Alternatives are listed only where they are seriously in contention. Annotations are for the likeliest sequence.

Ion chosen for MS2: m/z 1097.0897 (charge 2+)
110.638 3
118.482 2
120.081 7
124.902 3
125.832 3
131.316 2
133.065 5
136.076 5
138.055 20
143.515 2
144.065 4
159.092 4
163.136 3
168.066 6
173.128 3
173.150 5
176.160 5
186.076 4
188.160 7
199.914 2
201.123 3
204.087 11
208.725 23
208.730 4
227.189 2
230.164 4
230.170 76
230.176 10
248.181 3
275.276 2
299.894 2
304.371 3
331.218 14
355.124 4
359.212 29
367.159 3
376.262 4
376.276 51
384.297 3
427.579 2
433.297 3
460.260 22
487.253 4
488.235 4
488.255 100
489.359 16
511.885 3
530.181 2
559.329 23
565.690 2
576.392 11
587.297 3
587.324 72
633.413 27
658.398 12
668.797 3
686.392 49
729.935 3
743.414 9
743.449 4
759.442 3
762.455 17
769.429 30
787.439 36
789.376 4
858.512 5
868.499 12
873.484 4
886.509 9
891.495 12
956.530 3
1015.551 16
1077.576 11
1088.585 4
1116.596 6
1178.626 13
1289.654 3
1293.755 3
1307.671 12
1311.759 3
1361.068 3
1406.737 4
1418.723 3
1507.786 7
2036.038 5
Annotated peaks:
ion	m/z
y1 +K(+229.16)	376.28
y2 +L	489.36
y3 +S	576.39
y4 +G	633.41
y5 +E	762.46
y6 +Q(+0.98)	891.50
y7 +W	1077.58
y8 +T	1178.63
y9 +E	1307.67
y10 +V	1406.74
y11 +T	1507.79
b1 +(+229.16)-E	359.21
b2 +E	488.26
b3 +V	587.32
b4 +V	686.39
b5 +T	787.44
b6 +V	886.51
b7 +E	1015.55
b8 +T	1116.60
y6-18	873.48
y9-18	1289.65
b5-18	769.43
b6-18	868.50
a1	331.22
a2	460.26
a3	559.33
a4	658.40
a5	759.44
a6	858.51
internal VT-28	173.13
internal VT	201.12
W immonium	159.09
cleaved tag	230.17
Sequences that fit: {"(+229.16)-EEVVTVETWQ(+0.98)EGSLK(+229.16)": "99%"}
Modifications: a TMT 6/10/11-plex tag on the N-terminus, deamidation on Q10 and a TMT 6/10/11-plex tag on K15 | Mass error: +1.4 ppm | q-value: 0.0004 | Protein match: Glutathione S-transferase P (GSTP1, P09211) | Position in protein: 31-45 | Precursor neutral mass: 2192.165 Da | Stretches of unproven order: none

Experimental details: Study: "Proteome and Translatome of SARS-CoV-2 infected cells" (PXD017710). Species of origin: Homo sapiens. Sample details: run type: fraction series; material: cells; fraction: 2. Enzymatic digestion was performed using trypsin. The mass spectrometer used was Q Exactive HF, with HCD as the fragmentation method.